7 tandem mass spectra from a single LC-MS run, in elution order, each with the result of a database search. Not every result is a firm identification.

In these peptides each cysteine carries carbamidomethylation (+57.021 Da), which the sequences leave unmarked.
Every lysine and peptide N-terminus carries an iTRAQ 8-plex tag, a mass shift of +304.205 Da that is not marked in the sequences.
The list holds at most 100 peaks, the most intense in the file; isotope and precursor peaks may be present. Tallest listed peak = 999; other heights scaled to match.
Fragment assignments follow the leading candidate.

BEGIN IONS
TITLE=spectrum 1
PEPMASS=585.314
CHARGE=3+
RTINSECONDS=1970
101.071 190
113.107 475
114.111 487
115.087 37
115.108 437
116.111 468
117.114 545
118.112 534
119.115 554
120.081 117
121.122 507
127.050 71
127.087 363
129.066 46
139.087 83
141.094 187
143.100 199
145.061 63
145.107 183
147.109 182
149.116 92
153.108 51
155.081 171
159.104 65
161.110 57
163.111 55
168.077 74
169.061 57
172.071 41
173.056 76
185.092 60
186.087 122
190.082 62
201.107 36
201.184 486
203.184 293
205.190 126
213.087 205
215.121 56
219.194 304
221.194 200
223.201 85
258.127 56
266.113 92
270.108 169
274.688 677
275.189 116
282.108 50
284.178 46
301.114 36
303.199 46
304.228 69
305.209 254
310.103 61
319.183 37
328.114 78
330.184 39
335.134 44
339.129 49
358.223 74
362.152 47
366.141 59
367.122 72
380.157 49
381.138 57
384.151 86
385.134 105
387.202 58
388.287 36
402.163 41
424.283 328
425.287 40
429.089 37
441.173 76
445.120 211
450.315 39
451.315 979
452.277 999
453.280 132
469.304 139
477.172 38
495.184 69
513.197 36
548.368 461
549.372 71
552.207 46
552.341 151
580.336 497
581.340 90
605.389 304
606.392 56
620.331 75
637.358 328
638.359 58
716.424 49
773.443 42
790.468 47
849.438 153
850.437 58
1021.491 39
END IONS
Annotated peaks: 451.315 -> y1, 548.368 -> y2, 274.688 -> y2++, 605.389 -> y3, 303.199 -> y3++, 790.468 -> y5, 452.277 -> b1, 580.336 -> b2, 637.358 -> b3, 849.438 -> b5, 1021.491 -> b7, 773.443 -> y5-NH3, 620.331 -> b3-NH3, 424.283 -> a1, 552.341 -> a2, 127.087 -> int(GP-CO), 145.061 -> int(N[Deamidated]G-CO), 155.081 -> int(GP), 173.056 -> int(N[Deamidated]G), 185.092 -> int(PD-CO), 186.087 -> int(QG), 213.087 -> int(PD), 270.108 -> int(GPD), 301.114 -> int(N[Deamidated]GQ), 328.114 -> int(PDN[Deamidated]), 385.134 -> int(GPDN[Deamidated]), 513.197 -> int(PDN[Deamidated]GQ), 101.071 -> Q immonium, 305.209 -> intact tag, 113.107 -> reporter, 114.111 -> reporter, 115.108 -> reporter, 116.111 -> reporter, 117.114 -> reporter, 118.112 -> reporter, 119.115 -> reporter, 121.122 -> reporter, 275.189 -> y2++ 13C, 425.287 -> a1 13C, 453.280 -> b1 13C, 549.372 -> y2 13C, 581.340 -> b2 13C, 606.392 -> y3 13C, 638.359 -> b3 13C, 850.437 -> b5 13C
Interpretation: FQGPDN[Deamidated]GQGPK (0.98)
Share of listed intensity explained: 70%
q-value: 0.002
Source protein: Thioredoxin-like protein 1 (Txnl1, Q920J4)
Precursor neutral mass: 1752.920 Da

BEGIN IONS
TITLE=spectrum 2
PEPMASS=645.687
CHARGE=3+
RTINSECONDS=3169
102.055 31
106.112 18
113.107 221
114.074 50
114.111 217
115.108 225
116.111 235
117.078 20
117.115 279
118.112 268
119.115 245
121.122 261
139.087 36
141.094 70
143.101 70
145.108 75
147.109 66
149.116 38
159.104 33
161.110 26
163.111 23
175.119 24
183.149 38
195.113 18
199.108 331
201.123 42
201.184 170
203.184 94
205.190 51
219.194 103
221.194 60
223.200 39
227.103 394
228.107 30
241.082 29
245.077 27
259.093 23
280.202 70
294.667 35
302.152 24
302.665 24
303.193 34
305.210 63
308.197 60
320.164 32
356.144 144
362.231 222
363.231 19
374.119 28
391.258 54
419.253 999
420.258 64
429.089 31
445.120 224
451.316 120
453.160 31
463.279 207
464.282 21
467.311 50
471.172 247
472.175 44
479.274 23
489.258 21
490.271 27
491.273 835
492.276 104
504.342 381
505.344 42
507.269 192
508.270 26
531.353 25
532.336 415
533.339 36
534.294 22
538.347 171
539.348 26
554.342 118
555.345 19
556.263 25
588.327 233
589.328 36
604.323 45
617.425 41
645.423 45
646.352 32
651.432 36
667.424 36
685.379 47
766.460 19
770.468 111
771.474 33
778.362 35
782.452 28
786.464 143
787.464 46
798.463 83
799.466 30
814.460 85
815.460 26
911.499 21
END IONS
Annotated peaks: 451.316 -> y1, 538.347 -> y2, 651.432 -> y3, 766.460 -> y4, 362.231 -> b1, 491.273 -> b2, 588.327 -> b3, 685.379 -> b4, 798.463 -> b5, 463.279 -> a2, 770.468 -> a5, 308.197 -> int(PPL), 374.119 -> int(EED), 102.055 -> E immonium, 305.210 -> intact tag, 113.107 -> reporter, 114.111 -> reporter, 115.108 -> reporter, 116.111 -> reporter, 117.115 -> reporter, 118.112 -> reporter, 119.115 -> reporter, 121.122 -> reporter, 363.231 -> b1 13C, 464.282 -> a2 13C, 492.276 -> b2 13C, 539.348 -> y2 13C, 589.328 -> b3 13C, 771.474 -> a5 13C, 799.466 -> b5 13C
Interpretation: GEPPLP[Oxidation]EEDLSK (0.50) or none of these (0.50)
Precursor neutral mass: 1934.039 Da

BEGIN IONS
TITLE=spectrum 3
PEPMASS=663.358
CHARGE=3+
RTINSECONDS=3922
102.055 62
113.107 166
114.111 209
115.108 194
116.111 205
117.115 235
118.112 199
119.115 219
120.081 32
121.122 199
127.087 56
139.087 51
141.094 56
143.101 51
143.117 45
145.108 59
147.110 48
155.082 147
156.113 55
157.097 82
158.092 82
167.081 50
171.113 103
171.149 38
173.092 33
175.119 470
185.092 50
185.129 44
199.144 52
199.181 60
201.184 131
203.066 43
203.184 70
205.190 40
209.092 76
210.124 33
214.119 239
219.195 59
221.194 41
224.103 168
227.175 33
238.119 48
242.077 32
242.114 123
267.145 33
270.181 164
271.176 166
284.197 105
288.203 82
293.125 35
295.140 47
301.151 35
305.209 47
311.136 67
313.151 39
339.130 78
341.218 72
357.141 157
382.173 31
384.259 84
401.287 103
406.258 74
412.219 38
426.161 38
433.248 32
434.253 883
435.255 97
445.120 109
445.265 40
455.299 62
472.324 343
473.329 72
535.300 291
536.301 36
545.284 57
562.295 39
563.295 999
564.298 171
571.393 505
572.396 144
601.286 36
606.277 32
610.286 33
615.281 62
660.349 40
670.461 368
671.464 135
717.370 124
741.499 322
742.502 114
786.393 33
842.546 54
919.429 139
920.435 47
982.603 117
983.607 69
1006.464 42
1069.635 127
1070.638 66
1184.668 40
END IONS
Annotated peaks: 175.119 -> y1, 288.203 -> y2, 401.287 -> y3, 472.324 -> y4, 571.393 -> y5, 670.461 -> y6, 741.499 -> y7, 842.546 -> y8, 982.603 -> y10, 1069.635 -> y11, 1184.668 -> y12, 434.253 -> b1, 563.295 -> b2, 660.349 -> b3, 717.370 -> b4, 919.429 -> b6, 1006.464 -> b7, 158.092 -> y1-NH3, 271.176 -> y2-NH3, 384.259 -> y3-NH3, 455.299 -> y4-NH3, 545.284 -> b2-H2O, 786.393 -> b5-H2O, 406.258 -> a1, 535.300 -> a2, 127.087 -> int(PG-CO), 143.117 -> int(AV-CO), 155.082 -> int(PG), 157.097 -> int(T[Dehydrated]T-CO), 167.081 -> int(T[Dehydrated]T-H2O), 171.113 -> int(AV), 171.149 -> int(VV-CO), 173.092 -> int(TA), 185.092 -> int(T[Dehydrated]T), 185.129 -> int(AL), 199.144 -> int(VV), 199.181 -> int(LI-CO), 203.066 -> int(SD), 224.103 -> int(PGS-H2O), 227.175 -> int(LI), 242.114 -> int(PGS), 270.181 -> int(AVV), 284.197 -> int(VAL), 313.151 -> int(GT[Dehydrated]TA), 341.218 -> int(AVVA), 357.141 -> int(PGSD), 102.055 -> E immonium, 305.209 -> intact tag, 113.107 -> reporter, 114.111 -> reporter, 115.108 -> reporter, 116.111 -> reporter, 117.115 -> reporter, 118.112 -> reporter, 119.115 -> reporter, 121.122 -> reporter, 435.255 -> b1 13C, 473.329 -> y4 13C, 536.301 -> a2 13C, 564.298 -> b2 13C, 572.396 -> y5 13C, 671.464 -> y6 13C, 742.502 -> y7 13C, 920.435 -> b6 13C, 983.607 -> y10 13C, 1070.638 -> y11 13C
Interpretation: EEPGSDSGT[Dehydrated]TAVVALIR (0.80) or none of these (0.20)
Precursor neutral mass: 1987.052 Da

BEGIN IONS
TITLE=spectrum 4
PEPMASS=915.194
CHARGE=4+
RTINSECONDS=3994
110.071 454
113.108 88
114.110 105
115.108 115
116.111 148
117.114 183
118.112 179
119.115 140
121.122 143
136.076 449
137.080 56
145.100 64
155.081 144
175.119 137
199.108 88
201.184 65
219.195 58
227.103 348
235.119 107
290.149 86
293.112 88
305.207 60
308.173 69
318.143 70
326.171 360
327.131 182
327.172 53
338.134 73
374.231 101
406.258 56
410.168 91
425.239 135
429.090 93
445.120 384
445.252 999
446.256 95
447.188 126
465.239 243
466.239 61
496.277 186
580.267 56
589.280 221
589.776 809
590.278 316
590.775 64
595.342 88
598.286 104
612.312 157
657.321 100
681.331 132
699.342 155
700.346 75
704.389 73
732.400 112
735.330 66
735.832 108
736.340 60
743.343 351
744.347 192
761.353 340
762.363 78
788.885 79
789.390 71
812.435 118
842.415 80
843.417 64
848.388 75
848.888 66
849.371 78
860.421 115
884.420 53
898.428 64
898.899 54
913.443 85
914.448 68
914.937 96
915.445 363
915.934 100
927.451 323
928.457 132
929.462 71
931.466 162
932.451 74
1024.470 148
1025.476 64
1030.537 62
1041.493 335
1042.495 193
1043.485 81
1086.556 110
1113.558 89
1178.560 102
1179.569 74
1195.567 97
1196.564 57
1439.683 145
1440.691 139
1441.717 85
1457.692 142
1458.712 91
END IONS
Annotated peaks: none made
Interpretation: unassigned
Precursor neutral mass: 3656.747 Da

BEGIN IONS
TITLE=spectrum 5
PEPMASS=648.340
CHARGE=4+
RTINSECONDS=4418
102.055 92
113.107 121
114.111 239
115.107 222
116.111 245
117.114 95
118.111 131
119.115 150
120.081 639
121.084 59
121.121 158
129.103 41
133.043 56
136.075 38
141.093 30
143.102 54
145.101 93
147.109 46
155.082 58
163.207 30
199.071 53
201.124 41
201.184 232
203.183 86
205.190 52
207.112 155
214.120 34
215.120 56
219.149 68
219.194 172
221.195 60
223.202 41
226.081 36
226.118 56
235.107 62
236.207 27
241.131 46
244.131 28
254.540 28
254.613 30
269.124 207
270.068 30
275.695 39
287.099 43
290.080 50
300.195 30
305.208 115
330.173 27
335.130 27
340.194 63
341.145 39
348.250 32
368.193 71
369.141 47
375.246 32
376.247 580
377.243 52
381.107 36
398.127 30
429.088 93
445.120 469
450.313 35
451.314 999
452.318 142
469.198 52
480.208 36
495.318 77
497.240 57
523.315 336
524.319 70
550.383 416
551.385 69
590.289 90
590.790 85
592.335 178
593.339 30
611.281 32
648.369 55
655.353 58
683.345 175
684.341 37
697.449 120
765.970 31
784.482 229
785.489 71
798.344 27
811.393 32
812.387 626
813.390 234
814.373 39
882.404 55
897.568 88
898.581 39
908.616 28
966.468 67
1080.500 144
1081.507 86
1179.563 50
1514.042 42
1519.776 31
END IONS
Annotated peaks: 451.314 -> y1, 550.383 -> y2, 275.695 -> y2++, 697.449 -> y3, 784.482 -> y4, 897.568 -> y5, 376.247 -> b1, 523.315 -> b2, 683.345 -> b3, 812.387 -> b4, 966.468 -> b6, 1080.500 -> b7, 1179.563 -> b8, 348.250 -> a1, 495.318 -> a2, 655.353 -> a3, 155.082 -> int(PG), 201.124 -> int(LS), 207.112 -> int(SF-CO), 214.120 -> int(NV), 235.107 -> int(SF), 269.124 -> int(PGN), 287.099 -> int(NN[Deamidated]G), 290.080 -> int(CE), 300.195 -> int(VLS), 368.193 -> int(PGNV), 497.240 -> int(PGNVE), 611.281 -> int(PGNVEN), 102.055 -> E immonium, 133.043 -> C(cam) immonium, 305.208 -> intact tag, 113.107 -> reporter, 114.111 -> reporter, 115.107 -> reporter, 116.111 -> reporter, 117.114 -> reporter, 118.111 -> reporter, 119.115 -> reporter, 121.121 -> reporter, 377.243 -> b1 13C, 452.318 -> y1 13C, 524.319 -> b2 13C, 551.385 -> y2 13C, 684.341 -> b3 13C, 785.489 -> y4 13C, 813.390 -> b4 13C, 898.581 -> y5 13C, 1081.507 -> b7 13C
Interpretation: AFCEPGNVENN[Deamidated]GVLSFVK (0.75) or AFCEPGNVEN[Deamidated]NGVLSFVK (0.10)
Source protein: Tyrosine--tRNA ligase, cytoplasmic (Yars1, Q4KM49)
Precursor neutral mass: 2589.331 Da

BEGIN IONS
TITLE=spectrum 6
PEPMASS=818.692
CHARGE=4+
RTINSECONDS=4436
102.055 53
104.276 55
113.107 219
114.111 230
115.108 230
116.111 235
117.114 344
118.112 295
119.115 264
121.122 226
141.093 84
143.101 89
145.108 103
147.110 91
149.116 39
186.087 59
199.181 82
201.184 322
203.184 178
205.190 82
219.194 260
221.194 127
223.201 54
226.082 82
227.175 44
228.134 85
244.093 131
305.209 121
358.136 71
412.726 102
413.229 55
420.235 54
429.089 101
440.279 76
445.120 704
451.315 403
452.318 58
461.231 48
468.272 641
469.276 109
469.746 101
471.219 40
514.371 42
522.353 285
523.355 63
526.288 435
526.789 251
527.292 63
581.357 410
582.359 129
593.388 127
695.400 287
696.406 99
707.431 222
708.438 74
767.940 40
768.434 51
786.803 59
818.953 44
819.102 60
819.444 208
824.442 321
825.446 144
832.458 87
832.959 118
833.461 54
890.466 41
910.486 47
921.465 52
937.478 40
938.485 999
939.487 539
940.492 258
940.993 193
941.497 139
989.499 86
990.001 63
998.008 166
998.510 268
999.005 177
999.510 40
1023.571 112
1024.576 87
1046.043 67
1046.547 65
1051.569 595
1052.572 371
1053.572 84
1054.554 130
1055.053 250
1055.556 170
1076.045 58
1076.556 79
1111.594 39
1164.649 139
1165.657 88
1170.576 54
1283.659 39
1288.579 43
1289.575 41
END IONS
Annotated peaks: 451.315 -> y1, 522.353 -> y2, 593.388 -> y3, 707.431 -> y4, 767.940 -> y11++, 832.458 -> y12++, 998.008 -> y15++, 1054.554 -> y16++, 468.272 -> b1, 581.357 -> b2, 695.400 -> b3, 824.442 -> b4, 938.485 -> b5, 1051.569 -> b6, 1164.649 -> b7, 989.499 -> y15-NH3++, 1046.043 -> y16-NH3++, 921.465 -> b5-NH3, 440.279 -> a1, 910.486 -> a5, 1023.571 -> a6, 186.087 -> int(NA), 199.181 -> int(LI-CO), 226.082 -> int(NE-H2O), 227.175 -> int(LI), 228.134 -> int(IN), 244.093 -> int(NE), 358.136 -> int(NEN), 471.219 -> int(INEN), 102.055 -> E immonium, 305.209 -> intact tag, 113.107 -> reporter, 114.111 -> reporter, 115.108 -> reporter, 116.111 -> reporter, 117.114 -> reporter, 118.112 -> reporter, 119.115 -> reporter, 121.122 -> reporter, 452.318 -> y1 13C, 469.276 -> b1 13C, 523.355 -> y2 13C, 582.359 -> b2 13C, 696.406 -> b3 13C, 708.438 -> y4 13C, 768.434 -> y11++ 13C, 825.446 -> b4 13C, 832.959 -> y12++ 13C, 833.461 -> y12++ 13C2, 939.487 -> b5 13C, 940.492 -> b5 13C2, 941.497 -> b5 13C3, 990.001 -> y15-NH3++ 13C, 998.510 -> y15++ 13C, 999.005 -> y15++ 13C2, 999.510 -> y15++ 13C3, 1024.576 -> a6 13C, 1046.547 -> y16-NH3++ 13C, 1052.572 -> b6 13C, 1053.572 -> b6 13C2, 1055.053 -> y16++ 13C, 1055.556 -> y16++ 13C2, 1165.657 -> b7 13C
Interpretation: YINENLIIN[Deamidated]TDELGRDCLINAAK (0.95)
Share of listed intensity explained: 72%
Precursor neutral mass: 3270.739 Da

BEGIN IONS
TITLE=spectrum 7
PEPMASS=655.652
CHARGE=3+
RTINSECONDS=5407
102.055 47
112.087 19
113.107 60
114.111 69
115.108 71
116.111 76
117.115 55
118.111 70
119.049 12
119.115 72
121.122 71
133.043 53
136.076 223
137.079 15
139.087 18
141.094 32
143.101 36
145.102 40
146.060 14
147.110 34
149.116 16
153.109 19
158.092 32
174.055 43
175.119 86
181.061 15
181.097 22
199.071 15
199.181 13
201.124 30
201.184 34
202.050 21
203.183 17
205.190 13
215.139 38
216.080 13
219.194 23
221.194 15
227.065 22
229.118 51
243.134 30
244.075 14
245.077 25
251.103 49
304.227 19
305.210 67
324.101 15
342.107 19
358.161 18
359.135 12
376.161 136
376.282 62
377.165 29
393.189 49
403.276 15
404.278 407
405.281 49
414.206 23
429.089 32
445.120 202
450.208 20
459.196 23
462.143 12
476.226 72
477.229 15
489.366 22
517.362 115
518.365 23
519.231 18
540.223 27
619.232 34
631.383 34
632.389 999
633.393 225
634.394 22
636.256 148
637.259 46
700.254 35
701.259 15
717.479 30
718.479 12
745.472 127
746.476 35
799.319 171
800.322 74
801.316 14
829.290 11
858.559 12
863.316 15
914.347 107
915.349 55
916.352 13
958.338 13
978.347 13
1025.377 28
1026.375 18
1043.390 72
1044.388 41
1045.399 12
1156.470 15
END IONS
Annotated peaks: 175.119 -> y1, 393.189 -> y2, 540.223 -> y3, 700.254 -> y4, 863.316 -> y5, 978.347 -> y6, 404.278 -> b1, 517.362 -> b2, 632.389 -> b3, 745.472 -> b4, 858.559 -> b5, 158.092 -> y1-NH3, 376.161 -> y2-NH3, 476.226 -> y3-CH4SO, 636.256 -> y4-CH4SO, 799.319 -> y5-CH4SO, 914.347 -> y6-CH4SO, 1043.390 -> y7-CH4SO, 1156.470 -> y8-CH4SO, 376.282 -> a1, 489.366 -> a2, 717.479 -> a4, 201.124 -> int(LD-CO), 215.139 -> int(LE-CO), 227.065 -> int(ED-H2O), 229.118 -> int(LD), 243.134 -> int(LE), 245.077 -> int(ED), 324.101 -> int(YC), 358.161 -> int(LED), 102.055 -> E immonium, 112.087 -> R-NH3 immonium, 133.043 -> C(cam) immonium, 136.076 -> Y immonium, 305.210 -> intact tag, 113.107 -> reporter, 114.111 -> reporter, 115.108 -> reporter, 116.111 -> reporter, 117.115 -> reporter, 118.111 -> reporter, 119.115 -> reporter, 121.122 -> reporter, 137.079 -> Y immonium 13C, 377.165 -> y2-NH3 13C, 405.281 -> b1 13C, 477.229 -> y3-CH4SO 13C, 518.365 -> b2 13C, 633.393 -> b3 13C, 634.394 -> b3 13C2, 637.259 -> y4-CH4SO 13C, 701.259 -> y4 13C, 718.479 -> a4 13C, 746.476 -> b4 13C, 800.322 -> y5-CH4SO 13C, 801.316 -> y5-CH4SO 13C2, 915.349 -> y6-CH4SO 13C, 916.352 -> y6-CH4SO 13C2, 1044.388 -> y7-CH4SO 13C, 1045.399 -> y7-CH4SO 13C2
Interpretation: VLDILEDYCM[Oxidation]W[Dioxidation]R (0.90)
Share of listed intensity explained: 81%
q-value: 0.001
Source protein: SWI/SNF related, matrix associated, actin dependent regulator of chromatin, subfamily a, member 5 (Smarca5, A0A8I5ZQQ5)
Precursor neutral mass: 1963.934 Da

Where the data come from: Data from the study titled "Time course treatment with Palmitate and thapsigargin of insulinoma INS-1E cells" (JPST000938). Source organism: Rattus rattus. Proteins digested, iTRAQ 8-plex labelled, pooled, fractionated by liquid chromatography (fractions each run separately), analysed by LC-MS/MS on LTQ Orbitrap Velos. Sample conditions: material: INS-1E insulinoma cells; strain: INS-1E. Proteins were cut into peptides with trypsin. Fragmentation: HCD; instrument: LTQ Orbitrap Velos.